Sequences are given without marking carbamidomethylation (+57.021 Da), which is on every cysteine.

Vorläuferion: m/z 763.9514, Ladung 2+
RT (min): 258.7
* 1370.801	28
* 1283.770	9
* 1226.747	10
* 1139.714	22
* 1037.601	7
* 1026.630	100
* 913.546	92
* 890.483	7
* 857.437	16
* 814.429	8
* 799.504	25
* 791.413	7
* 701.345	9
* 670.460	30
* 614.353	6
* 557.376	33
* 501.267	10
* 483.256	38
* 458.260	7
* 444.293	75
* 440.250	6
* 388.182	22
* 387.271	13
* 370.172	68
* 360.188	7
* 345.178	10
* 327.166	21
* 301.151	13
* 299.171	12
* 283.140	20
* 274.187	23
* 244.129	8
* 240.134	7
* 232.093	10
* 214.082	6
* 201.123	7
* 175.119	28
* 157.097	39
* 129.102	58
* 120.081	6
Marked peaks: y1 +R (175.119), y2 +V (274.187), y3 +L (387.271), y4 +G (444.293), y5 +I (557.376), y6 +L (670.460), y7 +E (799.504), y8 +N (913.546), y9 +L (1026.630), y10 +I (1139.714), y11 +S (1226.747), y12 +G (1283.770), y13 +S (1370.801), b1 +[Carbamyl]-I (157.097), b2 +S (244.129), b3 +G (301.151), b4 +S (388.182), b5 +I (501.267), b6 +L (614.353), b8 +NE (857.437), b3-H2O (283.140), b4-H2O (370.172), b5-H2O (483.256), a1 (129.102), a4 (360.188), int(SI) (201.123), int(SGS-H2O) (214.082), int(SGS) (232.093), int(SGSI) (345.178)
Interpretation: [Carbamyl]-ISGSILNELIGLVR - confident
Mods: carbamylation on the N-terminus | Mass error: +3.6 ppm | Share of listed intensity explained: 89% | Backbone bonds with an ion: 13 of 13 | Protein: Cullin-associated NEDD8-dissociated protein 1 (CAND1, Q86VP6)

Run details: Organism: Homo sapiens. The sample: material: cell line; strain: SNU119. Digestion protease: trypsin. MS/MS fragmentation: HCD.